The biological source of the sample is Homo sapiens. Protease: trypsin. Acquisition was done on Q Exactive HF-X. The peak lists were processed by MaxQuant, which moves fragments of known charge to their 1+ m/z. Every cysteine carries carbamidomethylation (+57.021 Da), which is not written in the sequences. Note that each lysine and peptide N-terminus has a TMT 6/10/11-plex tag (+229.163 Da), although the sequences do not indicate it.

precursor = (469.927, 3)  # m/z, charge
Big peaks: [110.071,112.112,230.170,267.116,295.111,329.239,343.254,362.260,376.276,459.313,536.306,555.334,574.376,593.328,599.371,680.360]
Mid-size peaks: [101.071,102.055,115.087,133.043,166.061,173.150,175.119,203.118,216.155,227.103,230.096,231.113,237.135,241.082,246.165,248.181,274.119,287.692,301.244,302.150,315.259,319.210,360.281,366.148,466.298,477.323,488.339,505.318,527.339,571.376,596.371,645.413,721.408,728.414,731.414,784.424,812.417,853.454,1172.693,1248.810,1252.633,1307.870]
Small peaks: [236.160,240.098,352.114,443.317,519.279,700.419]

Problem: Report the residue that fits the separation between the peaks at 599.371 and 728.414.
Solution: Delta = 129.043; match: glutamate (E) (residue mass 129.043).

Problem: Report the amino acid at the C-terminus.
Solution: The residue is lysine (K).

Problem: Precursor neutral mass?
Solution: 1406.759 Da, where the mass equals 3 times (m/z − 1.00728).

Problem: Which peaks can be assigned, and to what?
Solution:
y(1) +K: 376.28
y(2) +C: 536.31
y(3) +G: 593.33
y(4) +S: 680.36
b(1) +I: 343.25
b(3) +QQ: 599.37
b(4) +E: 728.41
y(2)-NH3: 519.28
a(1): 315.26
a(2): 443.32
a(3): 571.38
a(4): 700.42
imm. Q: 101.07
imm. E: 102.06
imm. C(cam): 133.04
intact tag: 230.17

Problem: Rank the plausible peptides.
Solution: IQQESGCK
Chance of being right: 0.99

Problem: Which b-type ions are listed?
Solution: b1, b3 and b4.

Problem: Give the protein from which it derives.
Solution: Far upstream element-binding protein 1 (FUBP1, Q96AE4), residues 126 to 133.

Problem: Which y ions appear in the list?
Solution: y1, y2, y3 and y4.

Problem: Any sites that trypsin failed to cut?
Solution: Zero.